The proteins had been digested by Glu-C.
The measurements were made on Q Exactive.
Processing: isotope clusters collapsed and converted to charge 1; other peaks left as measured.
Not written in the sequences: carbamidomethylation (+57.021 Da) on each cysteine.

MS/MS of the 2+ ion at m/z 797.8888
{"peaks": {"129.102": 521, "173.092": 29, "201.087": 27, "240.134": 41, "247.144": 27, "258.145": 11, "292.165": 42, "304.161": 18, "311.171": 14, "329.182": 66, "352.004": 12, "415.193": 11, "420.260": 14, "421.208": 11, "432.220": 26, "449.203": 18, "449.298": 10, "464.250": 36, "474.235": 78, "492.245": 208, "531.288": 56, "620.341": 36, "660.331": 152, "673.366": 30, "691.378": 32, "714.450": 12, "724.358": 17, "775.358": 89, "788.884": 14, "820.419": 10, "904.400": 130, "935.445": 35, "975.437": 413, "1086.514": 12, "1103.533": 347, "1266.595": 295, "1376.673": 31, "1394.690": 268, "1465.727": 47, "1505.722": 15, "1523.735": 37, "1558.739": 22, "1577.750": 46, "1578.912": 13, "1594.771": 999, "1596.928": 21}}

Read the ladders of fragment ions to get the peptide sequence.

From precursor m/z 797.8888 and charge 2+, the neutral mass comes to 1593.763 Da.

y series, read from the C-terminus, beginning at water plus a proton (19.018):
y2 304.161: +285.143 = possibly E + R, or V + W (order not shown)
y3 432.220: +128.059 = Q
y4 531.288: +99.068 = V
y5 660.331: +129.043 = E
y6 775.358: +115.027 = D
y7 904.400: +129.042 = E
y8 975.437: +71.037 = A
y9 1103.533: +128.096 = K
y10 1266.595: +163.062 = Y
y11 1394.690: +128.095 = K
y12 1523.735: +129.045 = E
Subtracting the last y ion from MH+: 71.04 = A

We read the b series from the N-terminus, starting from a proton (1.007):
b2 201.087: +200.080 = possibly A + E (order not shown)
b3 329.182: +128.095 = K
b4 492.245: +163.063 = Y
b5 620.341: +128.096 = K
b6 691.378: +71.037 = A
b7 820.419: +129.041 = E
b8 935.445: +115.026 = D

Result: AEKYKAEDEVQ[gap 285.143], incomplete where a mass is shown.

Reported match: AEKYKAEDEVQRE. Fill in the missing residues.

285.143 = RE (calculated 285.144)
The peptide's calculated mass is 1593.763 Da.

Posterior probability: 0.99
Matched peaks: {"1594.77": "p", "975.44": "y_8", "1103.53": "y_9", "1266.60": "y_10", "1394.69": "y_11", "492.25": "b_4", "660.33": "y_5", "904.40": "y_7", "775.36": "y_6", "474.24": "b_4-H2O", "329.18": "b_3", "531.29": "y_4", "292.17": "internal KY", "240.13": "internal EK-H2O", "1523.74": "y_12", "620.34": "b_5", "464.25": "a_4", "935.45": "b_8", "691.38": "b_6", "1376.67": "y_11-H2O", "673.37": "b_6-H2O", "173.09": "a_2", "201.09": "b_2", "432.22": "y_3", "304.16": "y_2", "724.36": "b_12²⁺", "1505.72": "y_12-H2O", "420.26": "internal KYK", "788.88": "p-H2O²⁺", "311.17": "b_3-H2O", "1086.51": "y_9-NH3", "415.19": "y_3-NH3", "258.15": "internal EK", "421.21": "internal EKY", "820.42": "b_7"}